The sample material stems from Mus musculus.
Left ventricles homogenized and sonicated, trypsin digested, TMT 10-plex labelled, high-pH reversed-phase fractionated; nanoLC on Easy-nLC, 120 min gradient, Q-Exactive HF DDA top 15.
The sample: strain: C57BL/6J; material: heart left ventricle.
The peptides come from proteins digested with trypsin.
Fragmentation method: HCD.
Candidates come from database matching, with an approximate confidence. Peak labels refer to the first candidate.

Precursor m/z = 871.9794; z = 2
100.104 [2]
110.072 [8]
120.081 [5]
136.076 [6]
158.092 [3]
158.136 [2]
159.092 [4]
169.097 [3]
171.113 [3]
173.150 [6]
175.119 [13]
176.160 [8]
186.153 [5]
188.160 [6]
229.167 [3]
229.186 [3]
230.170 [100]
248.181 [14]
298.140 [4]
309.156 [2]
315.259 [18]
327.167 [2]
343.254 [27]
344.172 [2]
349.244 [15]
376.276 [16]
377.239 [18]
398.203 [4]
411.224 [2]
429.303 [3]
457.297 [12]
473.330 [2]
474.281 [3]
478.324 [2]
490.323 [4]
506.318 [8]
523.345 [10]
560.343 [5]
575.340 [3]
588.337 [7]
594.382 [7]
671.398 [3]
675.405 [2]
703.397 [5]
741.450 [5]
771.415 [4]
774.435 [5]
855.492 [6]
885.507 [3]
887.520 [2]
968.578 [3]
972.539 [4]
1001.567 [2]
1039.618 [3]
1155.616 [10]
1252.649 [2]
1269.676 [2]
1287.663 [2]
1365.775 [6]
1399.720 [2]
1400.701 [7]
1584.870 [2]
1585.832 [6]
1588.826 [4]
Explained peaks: 158.092 (y1-NH3), 159.092 (imm W), 175.119 (y1), 230.170 (whole tag), 298.140 (PAE internal), 315.259 (a1), 343.254 (b1), 344.172 (y2-NH3), 411.224 (PAEL internal), 429.303 (a2), 457.297 (b2), 474.281 (y3), 560.343 (a3), 588.337 (b3), 771.415 (y6), 885.507 (b6), 972.539 (b7), 1155.616 (y10), 1252.649 (b10-NH3), 1269.676 (b10), 1400.701 (y12)
Rank 1: [TMT6plex]-INMPSLSPAELWR (prob. 0.99)
Mods: a TMT 6/10/11-plex tag on the N-terminus
Calculated monoisotopic mass: 1741.9388 Da
Precursor error: +3.1 ppm
Explained intensity: 52%
Cleavages seen: 7 of 12
Order taken from the database: P4-L6, P8-E10, L11-W12